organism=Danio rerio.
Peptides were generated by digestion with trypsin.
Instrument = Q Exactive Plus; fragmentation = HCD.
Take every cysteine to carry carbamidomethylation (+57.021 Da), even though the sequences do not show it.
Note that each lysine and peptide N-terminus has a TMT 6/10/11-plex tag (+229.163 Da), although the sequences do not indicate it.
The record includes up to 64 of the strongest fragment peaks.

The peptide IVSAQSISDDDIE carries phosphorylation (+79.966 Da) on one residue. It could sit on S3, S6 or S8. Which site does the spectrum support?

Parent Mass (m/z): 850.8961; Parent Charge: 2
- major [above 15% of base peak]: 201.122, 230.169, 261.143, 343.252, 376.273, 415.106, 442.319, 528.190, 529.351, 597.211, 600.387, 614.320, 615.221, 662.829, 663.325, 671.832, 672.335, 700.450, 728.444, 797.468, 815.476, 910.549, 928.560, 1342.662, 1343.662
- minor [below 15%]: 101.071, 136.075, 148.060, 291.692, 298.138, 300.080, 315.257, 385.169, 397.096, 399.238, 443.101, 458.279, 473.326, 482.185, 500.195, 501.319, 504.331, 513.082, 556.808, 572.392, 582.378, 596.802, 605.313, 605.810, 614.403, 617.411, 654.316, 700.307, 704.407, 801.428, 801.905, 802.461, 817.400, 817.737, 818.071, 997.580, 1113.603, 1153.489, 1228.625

The modification resides on S8; written in full, IVSAQSIS[Phospho]DDDIE. Evidence: b6 at 815.476 and b7 at 928.560. Fits S8. Does not fit S6. S8 accounts for b4 at 600.387, b5 at 728.444 and b6 at 815.476, which S3 cannot do.

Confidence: near certain
Ions assigned:
148.060	y1
261.143	y2
343.252	b1
442.319	b2
529.351	b3
600.387	b4
728.444	b5
815.476	b6
928.560	b7
582.378	b4-H2O
797.468	b6-H2O
910.549	b7-H2O
997.580	b8-H3PO4
1342.662	b11-H3PO4
315.257	a1
572.392	a4
700.450	a5
801.905	parent-H3PO4++
513.082	int(S[Phospho]DDD)
101.071	imm(Q)
230.169	whole tag
1343.662	b11-H3PO4 isotope